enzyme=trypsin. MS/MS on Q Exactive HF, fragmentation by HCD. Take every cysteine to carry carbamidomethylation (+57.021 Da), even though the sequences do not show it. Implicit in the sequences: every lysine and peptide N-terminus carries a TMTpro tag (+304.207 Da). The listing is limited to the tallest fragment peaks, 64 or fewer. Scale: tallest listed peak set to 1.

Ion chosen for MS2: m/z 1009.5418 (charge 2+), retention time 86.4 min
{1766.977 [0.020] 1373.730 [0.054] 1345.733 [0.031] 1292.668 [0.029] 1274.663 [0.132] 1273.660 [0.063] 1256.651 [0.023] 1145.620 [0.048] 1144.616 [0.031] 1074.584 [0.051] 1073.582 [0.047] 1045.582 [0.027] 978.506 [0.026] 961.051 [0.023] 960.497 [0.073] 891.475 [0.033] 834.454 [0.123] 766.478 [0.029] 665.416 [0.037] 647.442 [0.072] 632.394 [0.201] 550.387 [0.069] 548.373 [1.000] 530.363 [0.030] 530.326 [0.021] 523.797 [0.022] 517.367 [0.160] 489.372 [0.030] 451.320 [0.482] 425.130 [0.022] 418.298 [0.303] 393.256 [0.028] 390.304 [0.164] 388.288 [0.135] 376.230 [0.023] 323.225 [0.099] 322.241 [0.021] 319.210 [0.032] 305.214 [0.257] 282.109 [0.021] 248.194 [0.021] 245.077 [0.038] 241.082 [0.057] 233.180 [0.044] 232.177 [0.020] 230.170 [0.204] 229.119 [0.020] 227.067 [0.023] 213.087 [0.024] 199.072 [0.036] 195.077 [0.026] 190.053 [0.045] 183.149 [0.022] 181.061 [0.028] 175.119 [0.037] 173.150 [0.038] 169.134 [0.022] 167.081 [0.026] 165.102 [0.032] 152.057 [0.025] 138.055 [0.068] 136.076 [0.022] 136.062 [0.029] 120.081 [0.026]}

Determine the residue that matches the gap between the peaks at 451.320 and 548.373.
The spacing of 97.053 matches proline (P), whose residue mass is 97.053.

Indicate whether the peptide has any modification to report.
Yes. Mods: phosphorylation on S7.

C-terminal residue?
Residue: lysine (K).

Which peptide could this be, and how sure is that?
LVDSDGS(ph)LAEVPK - 99%

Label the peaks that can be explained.
451.320 [y1+], 548.373 [y2+], 647.442 [y3+], 418.298 [b1+], 517.367 [b2+], 632.394 [b3+], 834.454 [b5+], 891.475 [b6+], 530.363 [y2-H2O+], 960.497 [b7-H3PO4+], 1073.582 [b8-H3PO4+], 1144.616 [b9-H3PO4+], 1273.660 [b10-H3PO4+], 390.304 [a1+], 489.372 [a2+], 229.119 [internal EV], 305.214 [tag ion], 1074.584 [b8-H3PO4+ M+1]